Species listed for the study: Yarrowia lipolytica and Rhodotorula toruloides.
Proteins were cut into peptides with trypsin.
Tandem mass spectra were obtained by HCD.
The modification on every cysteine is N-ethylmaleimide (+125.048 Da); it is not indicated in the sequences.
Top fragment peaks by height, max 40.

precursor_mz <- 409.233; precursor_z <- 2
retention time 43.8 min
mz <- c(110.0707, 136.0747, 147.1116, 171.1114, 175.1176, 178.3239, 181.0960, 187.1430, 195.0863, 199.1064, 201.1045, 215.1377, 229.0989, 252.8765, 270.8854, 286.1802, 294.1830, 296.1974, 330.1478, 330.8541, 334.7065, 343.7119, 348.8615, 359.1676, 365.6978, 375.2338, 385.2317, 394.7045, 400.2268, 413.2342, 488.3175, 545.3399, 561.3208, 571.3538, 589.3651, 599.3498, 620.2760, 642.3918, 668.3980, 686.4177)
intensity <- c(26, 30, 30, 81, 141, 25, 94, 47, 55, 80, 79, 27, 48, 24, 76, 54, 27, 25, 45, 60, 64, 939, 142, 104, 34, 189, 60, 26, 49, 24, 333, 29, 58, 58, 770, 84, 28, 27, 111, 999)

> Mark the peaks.
175.12 is y1 +R; 375.23 is y3 +TV; 488.32 is y4 +L; 589.37 is y5 +T; 686.42 is y6 +P; 343.71 is y6(2+); 229.10 is b2 +MP; 330.15 is b3 +T; 571.35 is y5-H2O; 286.18 is y5-H2O(2+); 334.71 is y6-H2O(2+); 201.10 is a2; 400.23 is parent-H2O(2+); 171.11 is int. PT-CO; 181.10 is int. PT-H2O; 187.14 is int. TL-CO; 199.11 is int. PT; 215.14 is int. TL

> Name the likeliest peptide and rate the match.
MPTLTVR 0.99

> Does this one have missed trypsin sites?
No missed sites.

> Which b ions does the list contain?
b2 and b3.

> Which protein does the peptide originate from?
LYR motif-containing protein Cup1-like N-terminal domain-containing protein (Rt10032_c05g2470, A0A511KDL9, Rhodotorula toruloides), residues 314 to 320 (not unique: other genes encoding it, 3).

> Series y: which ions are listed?
y1, y3, y4, y5 and y6.